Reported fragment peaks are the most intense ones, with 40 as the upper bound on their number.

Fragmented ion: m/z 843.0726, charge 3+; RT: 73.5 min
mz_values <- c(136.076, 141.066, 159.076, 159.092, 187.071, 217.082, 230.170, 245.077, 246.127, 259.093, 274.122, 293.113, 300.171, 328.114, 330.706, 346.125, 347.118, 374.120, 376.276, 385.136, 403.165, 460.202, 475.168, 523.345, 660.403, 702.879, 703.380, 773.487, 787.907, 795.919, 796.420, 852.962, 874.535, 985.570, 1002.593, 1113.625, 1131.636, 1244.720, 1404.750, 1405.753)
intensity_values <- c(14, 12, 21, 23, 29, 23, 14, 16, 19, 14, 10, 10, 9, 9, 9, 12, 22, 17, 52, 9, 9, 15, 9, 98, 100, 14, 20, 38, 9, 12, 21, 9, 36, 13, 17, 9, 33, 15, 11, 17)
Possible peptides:
#1 GETDEEYLWC[+57.0215]IEQTLHFK[+229.1629] - 0.99
PTMs: carbamidomethylation on C10 and a TMT 6/10/11-plex tag on K18
Calculated mass: 2526.1940 Da
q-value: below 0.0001
Matched peaks: y1 = 376.276, y2 = 523.345, y3 = 660.403, y3 2+ = 330.706, y4 = 773.487, y5 = 874.535, y6 = 1002.593, y7 = 1131.636, y8 = 1244.720, y9 = 1404.750, y9 2+ = 702.879, y10 2+ = 795.919, b2 = 187.071, y6-NH3 = 985.570, y7-H2O = 1113.625, b4-H2O = 385.136, a2 = 159.076, internal TD = 217.082, internal DE = 245.077, internal C[+57.0215]I-CO = 246.127, internal EE = 259.093, internal C[+57.0215]I = 274.122, internal EY = 293.113, internal LW = 300.171, internal ETD-H2O = 328.114, internal ETD = 346.125, internal WC[+57.0215] = 347.118, internal DEE = 374.120, internal C[+57.0215]IE = 403.165, internal LWC[+57.0215] = 460.202, internal ETDE = 475.168, immonium Y = 136.076, immonium W = 159.092, intact tag = 230.170, y9 2+ 13C = 703.380, y10 2+ 13C = 796.420, y9 13C = 1405.753

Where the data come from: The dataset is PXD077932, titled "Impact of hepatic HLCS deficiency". The material is from Mus musculus. The sample: run type: fraction series; material: liver; genotype: Hlcs floxed; time: 24 h fasted; tmt mix: eGFP-injected control and iCre-injected Hlcs liver knockout; fraction: 15. Proteolytic enzyme: trypsin. Which instrument and fragmentation? Orbitrap Fusion Lumos and HCD.